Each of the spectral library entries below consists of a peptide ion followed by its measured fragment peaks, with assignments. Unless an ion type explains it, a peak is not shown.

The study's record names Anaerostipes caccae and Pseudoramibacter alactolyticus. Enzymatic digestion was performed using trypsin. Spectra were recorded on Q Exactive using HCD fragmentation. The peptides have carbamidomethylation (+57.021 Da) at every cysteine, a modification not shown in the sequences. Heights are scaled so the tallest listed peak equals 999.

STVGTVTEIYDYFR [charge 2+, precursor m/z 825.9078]
120.08 362 imm(F)
136.08 470 imm(Y)
173.13 185 int TV-CO
175.12 148 y1
183.11 111 int TV-H2O
189.09 175 b2
201.12 379 int TV
240.13 241 int TVG-H2O
258.14 162 int TVG
270.14 135 b3-H2O
485.25 166 y3
600.29 150 y4
763.34 339 y5
876.43 411 y6
1005.47 257 y7
1106.51 999 y8
1205.59 230 y9
1363.66 523 y11
Assignment confidence: 99%

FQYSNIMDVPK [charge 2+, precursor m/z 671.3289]
101.07 26 imm(Q)
120.08 999 imm(F)
129.10 110 y1-H2O
130.09 57 y1-NH3
136.08 162 imm(Y)
147.11 126 y1
169.13 125 int VP-CO
197.13 134 int VP
202.08 39 int SN
226.15 34 y2-H2O
244.17 328 y2
248.14 25 a2
259.11 128 b2-NH3
276.13 303 b2
315.17 45 int SNI
343.23 61 y3
365.14 25 int YSN
458.26 33 y4
478.23 38 int YSNI
588.78 25 y10-H2O 2+
589.30 76 y5
816.42 46 y7
903.46 111 y8
1066.52 218 y9
Assignment confidence: 99%